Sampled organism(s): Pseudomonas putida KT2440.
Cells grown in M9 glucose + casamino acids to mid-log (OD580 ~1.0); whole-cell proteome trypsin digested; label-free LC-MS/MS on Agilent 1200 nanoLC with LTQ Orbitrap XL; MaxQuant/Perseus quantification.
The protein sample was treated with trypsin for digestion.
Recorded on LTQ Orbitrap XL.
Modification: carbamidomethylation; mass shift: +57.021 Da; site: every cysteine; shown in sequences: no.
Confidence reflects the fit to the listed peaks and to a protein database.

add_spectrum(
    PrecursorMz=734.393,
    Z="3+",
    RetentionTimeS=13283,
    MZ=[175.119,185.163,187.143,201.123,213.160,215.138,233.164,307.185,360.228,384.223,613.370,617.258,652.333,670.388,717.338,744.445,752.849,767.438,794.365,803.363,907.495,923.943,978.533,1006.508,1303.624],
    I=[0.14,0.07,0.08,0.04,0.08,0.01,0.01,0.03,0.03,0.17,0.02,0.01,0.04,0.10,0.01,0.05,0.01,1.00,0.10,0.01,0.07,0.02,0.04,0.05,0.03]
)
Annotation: 175.119 y1 | 185.163 a2 | 187.143 int. TL-CO | 201.123 int. SI | 213.160 b2 | 215.138 int. TL | 307.185 y5^2 | 360.228 b3 | 384.223 y7^2 | 613.370 y5 | 670.388 y6 | 767.438 y7 | 1006.508 b9 | 1303.624 b12-H2O
Putative IDs:
- VLFVCTANTLDSIPGPLLDR 90%
PTMs: only the fixed ones | Taxon: Pseudomonas putida | Stretches of unproven order: V1-L2, V4-T9, L10-I13, P16-D19